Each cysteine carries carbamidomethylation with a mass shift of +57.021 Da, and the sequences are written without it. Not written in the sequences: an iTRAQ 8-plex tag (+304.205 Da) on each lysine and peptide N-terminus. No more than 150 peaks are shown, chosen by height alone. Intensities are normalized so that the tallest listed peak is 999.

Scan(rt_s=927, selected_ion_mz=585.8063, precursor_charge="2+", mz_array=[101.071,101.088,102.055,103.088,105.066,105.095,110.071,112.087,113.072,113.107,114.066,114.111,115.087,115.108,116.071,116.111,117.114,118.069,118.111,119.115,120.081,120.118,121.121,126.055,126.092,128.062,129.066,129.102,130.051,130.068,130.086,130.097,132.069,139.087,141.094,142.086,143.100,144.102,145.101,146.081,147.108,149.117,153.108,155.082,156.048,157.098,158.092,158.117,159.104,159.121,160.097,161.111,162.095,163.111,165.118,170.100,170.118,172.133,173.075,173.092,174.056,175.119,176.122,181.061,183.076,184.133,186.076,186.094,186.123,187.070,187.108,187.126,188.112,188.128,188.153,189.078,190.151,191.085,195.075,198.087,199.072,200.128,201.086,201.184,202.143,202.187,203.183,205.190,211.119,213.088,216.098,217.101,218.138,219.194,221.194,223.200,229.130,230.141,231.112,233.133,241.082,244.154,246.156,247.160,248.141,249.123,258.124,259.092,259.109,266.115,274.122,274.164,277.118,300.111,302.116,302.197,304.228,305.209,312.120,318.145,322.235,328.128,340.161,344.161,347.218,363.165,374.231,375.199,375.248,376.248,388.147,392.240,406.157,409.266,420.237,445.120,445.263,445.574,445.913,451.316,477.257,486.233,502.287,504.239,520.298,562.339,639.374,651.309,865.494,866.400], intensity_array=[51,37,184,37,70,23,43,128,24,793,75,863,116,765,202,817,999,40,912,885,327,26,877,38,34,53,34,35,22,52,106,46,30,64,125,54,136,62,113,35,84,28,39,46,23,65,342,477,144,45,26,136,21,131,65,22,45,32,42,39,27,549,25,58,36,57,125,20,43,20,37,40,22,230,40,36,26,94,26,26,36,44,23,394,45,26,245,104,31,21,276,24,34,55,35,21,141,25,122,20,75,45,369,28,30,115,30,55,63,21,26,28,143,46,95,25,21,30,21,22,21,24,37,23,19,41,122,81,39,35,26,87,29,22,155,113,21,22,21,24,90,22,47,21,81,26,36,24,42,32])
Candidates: {"SQFEEAR": "very strong, 99%"}
Modifications: only the fixed ones
Calculated monoisotopic mass: 1169.5984 Da
Error: -0.3 ppm
Share of listed intensity explained: 54%
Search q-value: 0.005
Observed mass: 1169.598 Da
Order not fixed by the main ion series: none
Fragment ions: y(1) (175.119); y(2) (246.156); y(3) (375.199); y(4) (504.239); y(5) (651.309); b(1) (392.240); b(2) (520.298); y(1)-NH3 (158.092); y(2)-NH3 (229.130); y(4)-H2O (486.233); b(2)-H2O (502.287); a(3) (639.374); int FEE-H2O (388.147); int FEE (406.157); Imm-Q (101.071); Imm-E (102.055); Imm-R-NH3 (112.087); whole tag (305.209); tag reporter (113.107); tag reporter (114.111); tag reporter (115.108); tag reporter (116.111); tag reporter (117.114); tag reporter (118.111); tag reporter (119.115); tag reporter (120.118); tag reporter (121.121); y(1) isotope (176.122); y(2) isotope (247.160)

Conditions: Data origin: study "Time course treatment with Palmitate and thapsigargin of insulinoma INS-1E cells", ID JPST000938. The material is from Rattus rattus. Experimental condition: material: INS-1E insulinoma cells; strain: INS-1E. For digestion, trypsin was used. Data were collected with HCD fragmentation on LTQ Orbitrap Velos.